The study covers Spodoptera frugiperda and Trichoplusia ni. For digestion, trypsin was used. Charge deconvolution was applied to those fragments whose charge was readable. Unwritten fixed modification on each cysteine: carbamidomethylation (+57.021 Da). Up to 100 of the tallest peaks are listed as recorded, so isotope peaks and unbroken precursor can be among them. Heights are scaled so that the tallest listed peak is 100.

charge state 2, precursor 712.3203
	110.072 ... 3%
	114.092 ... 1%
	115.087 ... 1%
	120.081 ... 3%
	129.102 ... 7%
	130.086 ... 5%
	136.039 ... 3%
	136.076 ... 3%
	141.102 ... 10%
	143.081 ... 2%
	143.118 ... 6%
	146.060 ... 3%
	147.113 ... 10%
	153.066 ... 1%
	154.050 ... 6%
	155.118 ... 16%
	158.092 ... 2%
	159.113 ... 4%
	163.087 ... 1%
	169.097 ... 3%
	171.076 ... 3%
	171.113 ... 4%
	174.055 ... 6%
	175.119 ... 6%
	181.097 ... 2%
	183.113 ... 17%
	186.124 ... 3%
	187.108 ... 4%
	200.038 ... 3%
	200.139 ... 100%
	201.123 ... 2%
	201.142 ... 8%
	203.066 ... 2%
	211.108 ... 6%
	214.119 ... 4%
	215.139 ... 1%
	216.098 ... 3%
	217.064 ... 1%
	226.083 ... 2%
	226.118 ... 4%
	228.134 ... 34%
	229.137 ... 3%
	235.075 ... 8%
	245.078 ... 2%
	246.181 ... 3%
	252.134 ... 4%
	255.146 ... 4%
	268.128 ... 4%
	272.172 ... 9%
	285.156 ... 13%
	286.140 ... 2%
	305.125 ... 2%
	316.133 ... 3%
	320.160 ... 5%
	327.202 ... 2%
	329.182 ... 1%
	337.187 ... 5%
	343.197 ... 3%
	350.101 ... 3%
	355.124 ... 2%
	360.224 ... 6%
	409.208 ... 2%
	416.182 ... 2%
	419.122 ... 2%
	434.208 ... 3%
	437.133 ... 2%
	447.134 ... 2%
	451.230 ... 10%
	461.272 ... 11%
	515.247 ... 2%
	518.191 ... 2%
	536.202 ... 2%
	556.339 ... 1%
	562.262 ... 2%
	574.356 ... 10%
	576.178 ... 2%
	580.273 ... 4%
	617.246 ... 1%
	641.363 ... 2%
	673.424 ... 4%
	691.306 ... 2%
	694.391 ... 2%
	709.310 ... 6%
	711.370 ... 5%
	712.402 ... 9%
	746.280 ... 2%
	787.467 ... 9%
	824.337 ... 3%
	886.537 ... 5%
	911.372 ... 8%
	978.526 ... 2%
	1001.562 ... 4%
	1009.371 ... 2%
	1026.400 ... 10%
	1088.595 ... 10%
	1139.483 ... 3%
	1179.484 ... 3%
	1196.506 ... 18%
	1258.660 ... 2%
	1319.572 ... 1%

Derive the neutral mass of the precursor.
Result 1422.626 Da; calc: (m/z − 1.00728) × 2.

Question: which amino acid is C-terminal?
K = lysine.

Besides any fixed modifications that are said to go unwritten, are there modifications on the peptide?
Modified: yes (oxidation to kynurenine on W11).

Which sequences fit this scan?
NIGLDSDEENW[Trp->Kynurenin]K
Est. probability: 90%
Lower-ranked matches: nothing close

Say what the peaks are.
147.113 y1
337.187 y2
451.230 y3
580.273 y4
709.310 y5
824.337 y6
911.372 y7
1026.400 y8
1139.483 y9
1196.506 y10
228.134 b2
285.156 b3
129.102 y1-H2O
130.086 y1-NH3
320.160 y2-NH3
434.208 y3-NH3
562.262 y4-H2O
691.306 y5-H2O
1009.371 y8-NH3
1179.484 y10-NH3
211.108 b2-NH3
268.128 b3-NH3
200.139 a2
143.118 int(IG-CO)
171.113 int(IG)
203.066 int(DS)
245.078 int(DE)
286.140 int(GLD)
305.125 int(NW[Trp->Kynurenin])
447.134 int(DSDE)
201.142 a2 13C
229.137 b2 13C

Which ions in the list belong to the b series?
b2 and b3.

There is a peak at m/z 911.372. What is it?
m/z 911.372 is labelled y7, which refers to the last 7 residues (SDEENWK), charge 1+.